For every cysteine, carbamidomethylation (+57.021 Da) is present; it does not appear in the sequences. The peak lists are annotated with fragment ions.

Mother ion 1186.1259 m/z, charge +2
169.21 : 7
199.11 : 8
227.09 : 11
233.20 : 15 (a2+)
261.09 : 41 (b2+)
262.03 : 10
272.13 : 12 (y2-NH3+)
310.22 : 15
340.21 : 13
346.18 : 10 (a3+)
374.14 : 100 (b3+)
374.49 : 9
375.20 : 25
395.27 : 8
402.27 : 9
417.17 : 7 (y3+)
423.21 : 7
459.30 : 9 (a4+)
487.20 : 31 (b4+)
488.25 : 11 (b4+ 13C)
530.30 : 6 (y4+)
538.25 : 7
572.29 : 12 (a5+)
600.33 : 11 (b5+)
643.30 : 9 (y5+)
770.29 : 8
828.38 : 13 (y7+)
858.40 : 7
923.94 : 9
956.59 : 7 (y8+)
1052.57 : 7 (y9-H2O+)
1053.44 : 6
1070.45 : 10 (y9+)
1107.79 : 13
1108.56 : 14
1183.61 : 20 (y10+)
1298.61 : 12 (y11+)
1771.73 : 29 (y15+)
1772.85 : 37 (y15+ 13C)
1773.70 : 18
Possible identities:
* M(+15.99)LIIIPNFDDLNQGQLLQNR (prob. 99%)
Matched intensity: 67% | Cleavages seen: 12 of 19 | Organism: Trichodesmium erythraeum | Precursor neutral mass: 2370.237 Da | Order not shown by the fragments: M1-L2, P6-D9, G14-Q15, Q18-R20

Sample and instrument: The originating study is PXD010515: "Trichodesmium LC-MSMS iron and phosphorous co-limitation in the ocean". Sampled organism(s): Trichodesmium erythraeum IMS101. Experimental condition: strain: IMS101. Cleaved with trypsin. What were the spectra measured on? Orbitrap Fusion. Expect fragment mass errors of up to 0.5 m/z.